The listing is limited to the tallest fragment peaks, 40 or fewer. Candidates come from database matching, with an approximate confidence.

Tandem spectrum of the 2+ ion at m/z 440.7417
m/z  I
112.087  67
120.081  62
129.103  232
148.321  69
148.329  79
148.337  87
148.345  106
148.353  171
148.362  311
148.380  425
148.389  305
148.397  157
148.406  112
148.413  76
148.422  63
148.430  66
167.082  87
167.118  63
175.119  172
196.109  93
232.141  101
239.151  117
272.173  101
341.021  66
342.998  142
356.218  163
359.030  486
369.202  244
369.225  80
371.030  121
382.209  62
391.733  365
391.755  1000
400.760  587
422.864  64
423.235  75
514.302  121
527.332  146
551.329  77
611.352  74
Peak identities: p-H3PO4^2 (391.76), y1 (175.12), y5-H3PO4 (527.33), b2-NH3 (239.15), y2 (232.14), imm R-NH3 (112.09), y6-H2O^2 (382.21)
Top candidate: VRS(ph)LLGR, probability 0.99
Modified residues: phosphorylation on S3 | Formula: C34H66N13O12P | Intensity explained: 24% | Backbone bonds with an ion: 2 of 6 | Order not fixed by the main ion series: V1-L5

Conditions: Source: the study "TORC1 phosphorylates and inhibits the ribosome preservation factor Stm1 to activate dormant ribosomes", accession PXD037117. Species in the dataset: Saccharomyces cerevisiae and Homo sapiens. Conditions of this sample: extract: phosphopeptides (Fe(III)-IMAC enrichment). Spectra were acquired on Orbitrap Fusion Lumos.